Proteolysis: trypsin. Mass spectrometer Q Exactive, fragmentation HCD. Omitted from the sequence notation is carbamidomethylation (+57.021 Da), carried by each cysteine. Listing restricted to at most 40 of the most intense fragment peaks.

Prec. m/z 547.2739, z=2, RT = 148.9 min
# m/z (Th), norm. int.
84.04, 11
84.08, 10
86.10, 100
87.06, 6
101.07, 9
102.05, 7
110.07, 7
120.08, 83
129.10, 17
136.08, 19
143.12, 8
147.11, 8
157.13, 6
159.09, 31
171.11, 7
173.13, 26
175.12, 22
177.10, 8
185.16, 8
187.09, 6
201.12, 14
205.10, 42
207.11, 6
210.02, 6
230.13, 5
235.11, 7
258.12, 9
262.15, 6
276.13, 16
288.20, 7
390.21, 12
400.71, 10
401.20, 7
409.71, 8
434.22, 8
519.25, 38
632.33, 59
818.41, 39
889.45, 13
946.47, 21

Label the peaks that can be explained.
84.04 -> imm(E-H2O); 86.10 -> imm(L/I); 101.07 -> imm(Q); 102.05 -> imm(E); 120.08 -> imm(F); 159.09 -> imm(W); 175.12 -> y1; 177.10 -> a2; 187.09 -> b2-H2O; 205.10 -> b2; 258.12 -> b3-H2O; 262.15 -> y2; 276.13 -> b3; 390.21 -> y3; 401.20 -> y6-NH3²⁺; 409.71 -> y6²⁺; 519.25 -> y4; 632.33 -> y5; 818.41 -> y6; 889.45 -> y7; 946.47 -> y8

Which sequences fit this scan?
  FGAWLEQSR | near certain

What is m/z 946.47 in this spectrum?
The m/z 946.47 peak is y8, meaning the last 8 residues (GAWLEQSR), charge 1+.

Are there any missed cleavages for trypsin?
Zero missed sites.

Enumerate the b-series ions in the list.
b2 and b3.